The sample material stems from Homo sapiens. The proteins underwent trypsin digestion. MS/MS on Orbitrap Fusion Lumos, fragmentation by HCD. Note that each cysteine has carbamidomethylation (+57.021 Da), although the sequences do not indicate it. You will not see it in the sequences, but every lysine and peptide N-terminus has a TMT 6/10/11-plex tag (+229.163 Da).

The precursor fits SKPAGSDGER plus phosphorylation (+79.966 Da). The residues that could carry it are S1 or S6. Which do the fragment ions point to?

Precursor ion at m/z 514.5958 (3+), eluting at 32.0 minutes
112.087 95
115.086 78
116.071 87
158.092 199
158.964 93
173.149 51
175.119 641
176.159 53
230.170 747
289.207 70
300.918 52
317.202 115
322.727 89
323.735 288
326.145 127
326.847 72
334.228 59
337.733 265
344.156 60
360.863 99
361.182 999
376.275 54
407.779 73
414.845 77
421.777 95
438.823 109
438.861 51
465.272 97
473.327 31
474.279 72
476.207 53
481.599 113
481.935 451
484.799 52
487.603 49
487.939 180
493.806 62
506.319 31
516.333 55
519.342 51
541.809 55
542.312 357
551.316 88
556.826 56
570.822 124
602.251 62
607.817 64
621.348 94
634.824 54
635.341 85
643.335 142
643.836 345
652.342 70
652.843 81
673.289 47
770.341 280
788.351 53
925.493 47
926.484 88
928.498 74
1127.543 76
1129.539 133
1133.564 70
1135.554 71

The modified site is S6, giving SKPAGS[+79.9663]DGER. A modification at S6 accounts for b1 at 317.202, b2^2 at 337.733 and b4^2 at 421.777, whereas one at S1 does not.

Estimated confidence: 0.99
Labelled peaks: 112.09 -> imm R-17; 158.09 -> y1-17; 175.12 -> y1; 230.17 -> intact tag; 289.21 -> a1; 317.20 -> b1; 337.73 -> b2^2; 344.16 -> y3-17; 361.18 -> y3; 421.78 -> b4^2; 476.21 -> y4; 481.94 -> p-98^3; 484.80 -> b6-98^2; 542.31 -> b7-98^2; 570.82 -> b8-98^2; 602.25 -> y6-98; 635.34 -> b9-98^2; 673.29 -> y7-98; 770.34 -> y8-98